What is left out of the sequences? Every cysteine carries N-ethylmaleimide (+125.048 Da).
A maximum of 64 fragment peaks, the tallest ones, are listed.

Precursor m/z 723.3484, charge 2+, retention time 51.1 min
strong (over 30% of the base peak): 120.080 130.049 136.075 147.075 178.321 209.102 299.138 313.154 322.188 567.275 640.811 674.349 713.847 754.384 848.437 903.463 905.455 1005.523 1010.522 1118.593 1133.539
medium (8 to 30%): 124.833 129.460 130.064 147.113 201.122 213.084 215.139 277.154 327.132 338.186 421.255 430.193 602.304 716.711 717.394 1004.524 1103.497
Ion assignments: 313.154: y(2) +FF; 209.102: b(2) +AH; 322.188: b(3) +I; 421.255: b(4) +V; 848.437: b(9); 905.455: b(10) +G; 1133.539: b(13) +GGN; 567.275: b(13)++; 640.811: b(14)++ +F; 120.080: imm. F
Best hit: AHIVQNGGAGGGNFF, confident, 99%
Modified residues: none | Molecular formula: C64H92N20O19 | Monoisotopic mass: 1444.6848 Da | Precursor error: -1.7 ppm | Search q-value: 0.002

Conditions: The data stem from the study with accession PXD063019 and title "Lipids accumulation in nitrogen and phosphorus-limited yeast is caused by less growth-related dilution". Species in the dataset: Yarrowia lipolytica and Rhodotorula toruloides. Enzyme used for proteolysis: trypsin. Fragment ions were generated by HCD.